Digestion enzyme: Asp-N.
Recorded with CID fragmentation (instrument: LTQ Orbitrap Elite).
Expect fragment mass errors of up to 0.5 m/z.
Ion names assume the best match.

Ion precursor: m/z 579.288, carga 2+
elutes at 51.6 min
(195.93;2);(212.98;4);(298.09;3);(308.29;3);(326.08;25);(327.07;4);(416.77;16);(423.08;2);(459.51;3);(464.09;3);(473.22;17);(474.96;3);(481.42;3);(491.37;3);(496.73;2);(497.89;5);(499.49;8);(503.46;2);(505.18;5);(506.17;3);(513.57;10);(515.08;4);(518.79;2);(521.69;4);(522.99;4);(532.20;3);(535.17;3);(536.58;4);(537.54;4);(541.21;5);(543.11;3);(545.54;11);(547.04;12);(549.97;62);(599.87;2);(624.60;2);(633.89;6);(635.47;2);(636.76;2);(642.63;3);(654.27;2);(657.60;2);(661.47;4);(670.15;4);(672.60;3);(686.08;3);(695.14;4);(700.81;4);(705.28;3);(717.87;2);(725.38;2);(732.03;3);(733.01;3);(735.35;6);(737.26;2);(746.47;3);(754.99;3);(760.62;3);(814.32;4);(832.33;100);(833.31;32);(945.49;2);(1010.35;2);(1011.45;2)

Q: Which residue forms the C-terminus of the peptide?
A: Glutamate, written E.

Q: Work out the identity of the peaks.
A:
m/z 505.18: y(5)
m/z 735.35: y(7) +TE
m/z 832.33: y(8) +P
m/z 416.77: y(8)++
m/z 945.49: y(9) +I
m/z 473.22: y(9)++
m/z 212.98: b(2) +DP
m/z 326.08: b(3) +I
m/z 423.08: b(4) +P
m/z 1010.35: b(10)
m/z 814.32: y(8)-H2O
m/z 298.09: a(3)
m/z 833.31: y(8) isotope

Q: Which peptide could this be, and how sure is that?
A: DPIPTEGKTAE (confidence 0.99)

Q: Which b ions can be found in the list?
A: b2, b3, b4 and b10.

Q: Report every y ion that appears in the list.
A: y5, y7, y8 and y9.

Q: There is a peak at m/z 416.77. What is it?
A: That peak, m/z 416.77, is y(8)++: the last 8 residues (PTEGKTAE), charge 2+.

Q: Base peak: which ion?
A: The ion y(8) gives the peak at m/z 832.33; it corresponds to the last 8 residues (PTEGKTAE), charge 1+.